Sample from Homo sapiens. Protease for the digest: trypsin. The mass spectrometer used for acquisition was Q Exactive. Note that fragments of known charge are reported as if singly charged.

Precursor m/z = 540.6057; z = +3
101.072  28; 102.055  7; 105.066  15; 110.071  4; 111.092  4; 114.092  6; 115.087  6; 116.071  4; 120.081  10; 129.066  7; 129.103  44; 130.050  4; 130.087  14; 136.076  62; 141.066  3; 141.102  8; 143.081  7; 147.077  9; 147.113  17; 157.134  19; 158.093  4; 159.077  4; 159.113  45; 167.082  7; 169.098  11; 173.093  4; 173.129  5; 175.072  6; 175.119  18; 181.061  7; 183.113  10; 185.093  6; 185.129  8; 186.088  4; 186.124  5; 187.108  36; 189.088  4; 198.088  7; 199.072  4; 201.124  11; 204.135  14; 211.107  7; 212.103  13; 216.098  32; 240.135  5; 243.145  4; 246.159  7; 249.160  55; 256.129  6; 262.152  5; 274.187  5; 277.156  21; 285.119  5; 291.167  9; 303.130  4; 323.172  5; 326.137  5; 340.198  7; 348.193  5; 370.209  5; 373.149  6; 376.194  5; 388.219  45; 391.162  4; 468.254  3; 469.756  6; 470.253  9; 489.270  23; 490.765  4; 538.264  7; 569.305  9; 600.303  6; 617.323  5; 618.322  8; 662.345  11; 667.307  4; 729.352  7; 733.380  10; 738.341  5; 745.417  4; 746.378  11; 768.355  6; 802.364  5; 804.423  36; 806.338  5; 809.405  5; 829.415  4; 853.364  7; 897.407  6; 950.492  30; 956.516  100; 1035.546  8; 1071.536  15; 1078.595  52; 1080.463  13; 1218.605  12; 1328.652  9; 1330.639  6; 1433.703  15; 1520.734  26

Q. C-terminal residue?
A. The residue is lysine (K).

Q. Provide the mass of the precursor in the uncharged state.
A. 1618.795 Da [(m/z − 1.00728) × 3].

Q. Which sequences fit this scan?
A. VSSQFDPNKQTPSGK
Confidence: confident, 99%
Alternatives: -

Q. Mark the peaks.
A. 147.113 -> y1 | 204.135 -> y2 | 291.167 -> y3 | 388.219 -> y4 | 489.270 -> y5 | 617.323 -> y6 | 745.417 -> y7 | 956.516 -> y9 | 1071.536 -> y10 | 1218.605 -> y11 | 1433.703 -> y13 | 1520.734 -> y14 | 187.108 -> b2 | 129.103 -> y1-H2O | 130.087 -> y1-NH3 | 186.124 -> y2-H2O | 370.209 -> y4-H2O | 600.303 -> y6-NH3 | 469.756 -> y9-H2O^2 | 470.253 -> y9-NH3^2 | 1328.652 -> y12-H2O | 169.098 -> b2-H2O | 256.129 -> b3-H2O | 159.113 -> a2 | 285.119 -> int SSQ-H2O | 303.130 -> int SSQ | 340.198 -> int PNK | 391.162 -> int QFD | 468.254 -> int PNKQ | 569.305 -> int PNKQT | 101.072 -> immonium Q | 120.081 -> immonium F